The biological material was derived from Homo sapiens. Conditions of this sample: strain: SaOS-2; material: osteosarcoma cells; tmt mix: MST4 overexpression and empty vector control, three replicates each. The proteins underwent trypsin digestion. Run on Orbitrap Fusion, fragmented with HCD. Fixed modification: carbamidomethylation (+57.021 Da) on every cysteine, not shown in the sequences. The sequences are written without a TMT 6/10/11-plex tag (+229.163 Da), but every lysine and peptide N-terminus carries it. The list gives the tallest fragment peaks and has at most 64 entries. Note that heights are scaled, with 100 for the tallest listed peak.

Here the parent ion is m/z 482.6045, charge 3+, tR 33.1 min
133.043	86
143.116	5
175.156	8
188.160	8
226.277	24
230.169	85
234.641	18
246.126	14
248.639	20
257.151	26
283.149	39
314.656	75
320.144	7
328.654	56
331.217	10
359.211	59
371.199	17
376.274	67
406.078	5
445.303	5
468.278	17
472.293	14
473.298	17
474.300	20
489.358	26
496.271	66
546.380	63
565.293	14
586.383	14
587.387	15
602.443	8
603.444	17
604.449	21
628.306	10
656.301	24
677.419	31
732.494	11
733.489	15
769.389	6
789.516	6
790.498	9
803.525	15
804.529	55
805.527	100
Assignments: 376.274 (y1+ +K) | 489.358 (y2+ +I) | 546.380 (y3+ +G) | 677.419 (y4+ +M) | 790.498 (y5+ +L) | 359.211 (b1+ +E) | 496.271 (b2+ +H) | 248.639 (b2++) | 656.301 (b3+ +C) | 328.654 (b3++) | 769.389 (b4+ +L) | 331.217 (a1+) | 468.278 (a2+) | 628.306 (a3+) | 133.043 (immonium C(cam)) | 230.169 (cleaved tag)
Ranked matches:
* EHCLMGIK: high, 99%
Elemental formula: C57[13C]8H110N14[15N]2O16S2
Precursor error: -1.3 ppm
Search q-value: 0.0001
Species: Homo sapiens
Measured neutral mass: 1444.792 Da